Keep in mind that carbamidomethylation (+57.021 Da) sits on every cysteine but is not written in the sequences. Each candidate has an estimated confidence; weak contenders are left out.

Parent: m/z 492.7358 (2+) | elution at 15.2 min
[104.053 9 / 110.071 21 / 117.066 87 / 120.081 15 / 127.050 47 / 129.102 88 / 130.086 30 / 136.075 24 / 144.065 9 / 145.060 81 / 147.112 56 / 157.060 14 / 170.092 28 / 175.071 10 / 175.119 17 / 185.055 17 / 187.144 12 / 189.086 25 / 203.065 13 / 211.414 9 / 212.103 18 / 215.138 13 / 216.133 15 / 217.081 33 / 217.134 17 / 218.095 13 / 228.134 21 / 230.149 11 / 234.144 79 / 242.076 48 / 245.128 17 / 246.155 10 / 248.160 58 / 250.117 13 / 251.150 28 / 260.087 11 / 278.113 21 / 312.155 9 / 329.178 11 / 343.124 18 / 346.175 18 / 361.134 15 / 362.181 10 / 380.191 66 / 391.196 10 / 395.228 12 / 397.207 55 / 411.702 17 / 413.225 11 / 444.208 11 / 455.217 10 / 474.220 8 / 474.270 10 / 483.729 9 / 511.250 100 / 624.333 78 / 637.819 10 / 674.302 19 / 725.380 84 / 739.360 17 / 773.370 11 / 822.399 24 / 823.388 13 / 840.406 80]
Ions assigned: [(147.112, "y1"), (234.144, "y2"), (397.207, "y3"), (511.250, "y4"), (624.333, "y5"), (725.380, "y6"), (840.406, "y7"), (145.060, "b2"), (260.087, "b3"), (361.134, "b4"), (474.220, "b5"), (129.102, "y1-H2O"), (130.086, "y1-NH3"), (216.133, "y2-H2O"), (822.399, "y7-H2O"), (823.388, "y7-NH3"), (411.702, "y7-H2O^2"), (455.217, "y8-H2O^2"), (127.050, "b2-H2O"), (242.076, "b3-H2O"), (343.124, "b4-H2O"), (117.066, "a2"), (483.729, "p-H2O^2"), (175.071, "int SD-CO"), (185.055, "int SD-H2O"), (187.144, "int TL-CO"), (189.086, "int DT-CO"), (203.065, "int SD"), (215.138, "int TL"), (217.081, "int DT"), (228.134, "int LN"), (250.117, "int NY-CO"), (278.113, "int NY"), (329.178, "int TLN"), (391.196, "int LNY"), (444.208, "int DTLN"), (136.075, "imm Y")]
Proposed peptide: GSDTLNYSK
Match probability: 99%
Competing matches: none in contention
PTMs: none
Formula: C41H65N11O17
Theoretical neutral mass: 983.4560 Da
Share of listed intensity explained: 73%
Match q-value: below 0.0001
Residues the ladder does not order: G1-S2

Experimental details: Biological source: Actinia fragacea. The sample: material: nematocysts; extract: SDT buffer protein extract, trypsin digest. The digestion used trypsin. Instrument | Q Exactive HF.